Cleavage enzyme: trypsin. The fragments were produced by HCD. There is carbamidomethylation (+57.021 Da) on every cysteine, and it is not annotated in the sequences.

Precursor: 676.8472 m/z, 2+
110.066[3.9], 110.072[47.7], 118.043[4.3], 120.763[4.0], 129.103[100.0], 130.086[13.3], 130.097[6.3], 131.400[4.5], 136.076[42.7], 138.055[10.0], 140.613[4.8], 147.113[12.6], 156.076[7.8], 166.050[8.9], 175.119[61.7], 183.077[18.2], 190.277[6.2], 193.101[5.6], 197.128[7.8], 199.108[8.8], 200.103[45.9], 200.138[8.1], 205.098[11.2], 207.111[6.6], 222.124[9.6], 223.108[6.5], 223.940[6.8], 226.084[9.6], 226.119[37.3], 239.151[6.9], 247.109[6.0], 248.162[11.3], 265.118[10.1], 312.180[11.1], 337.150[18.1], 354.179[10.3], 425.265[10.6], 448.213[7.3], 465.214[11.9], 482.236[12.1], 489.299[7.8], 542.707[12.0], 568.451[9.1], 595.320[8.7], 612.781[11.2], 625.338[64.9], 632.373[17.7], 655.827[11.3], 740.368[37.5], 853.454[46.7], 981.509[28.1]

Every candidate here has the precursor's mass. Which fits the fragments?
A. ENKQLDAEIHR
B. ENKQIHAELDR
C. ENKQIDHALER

Result: A, ENKQLDAEIHR. Totals of matched b and y ions: 7 for A, 4 for B and 5 for C.

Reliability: 99%
Peak assignments: 110.072 imm. H; 175.119 y1; 226.084 b2-H2O; 312.180 y2; 354.179 b3-H2O; 425.265 y3; 482.236 b4-H2O; 595.320 b5-H2O; 625.338 y5; 740.368 y6; 853.454 y7; 981.509 y8